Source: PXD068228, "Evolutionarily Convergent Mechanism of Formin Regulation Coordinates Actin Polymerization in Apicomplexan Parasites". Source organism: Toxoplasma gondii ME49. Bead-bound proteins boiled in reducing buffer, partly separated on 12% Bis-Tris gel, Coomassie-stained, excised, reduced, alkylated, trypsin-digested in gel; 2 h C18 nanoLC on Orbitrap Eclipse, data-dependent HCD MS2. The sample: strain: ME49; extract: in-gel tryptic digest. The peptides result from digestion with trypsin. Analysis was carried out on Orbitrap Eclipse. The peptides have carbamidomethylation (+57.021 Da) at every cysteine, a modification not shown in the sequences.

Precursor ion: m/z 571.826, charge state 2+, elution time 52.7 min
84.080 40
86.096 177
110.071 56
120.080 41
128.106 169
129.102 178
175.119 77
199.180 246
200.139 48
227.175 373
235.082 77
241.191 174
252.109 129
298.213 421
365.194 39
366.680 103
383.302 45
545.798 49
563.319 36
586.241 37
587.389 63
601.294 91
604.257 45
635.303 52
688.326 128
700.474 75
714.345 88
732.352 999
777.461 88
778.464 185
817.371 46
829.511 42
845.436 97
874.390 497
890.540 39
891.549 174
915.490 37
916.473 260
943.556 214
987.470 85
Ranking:
* LLALPGTGGSEK, 0.90
Molecular formula: C50H87N13O17; Calculated monoisotopic mass: 1141.6343 Da; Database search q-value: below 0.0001; Protein: GCN1, putative (TGME49_231480, S8GK91); Location: 580-591; Species: Toxoplasma gondii
Matched peaks: 84.080 = K-NH3 immonium; 86.096 = L/I immonium; 129.102 = y1-H2O; 199.180 = a2; 227.175 = b2; 298.213 = b3; 366.680 = y8^2; 635.303 = y7; 714.345 = y8-H2O; 732.352 = y8; 845.436 = y9; 916.473 = y10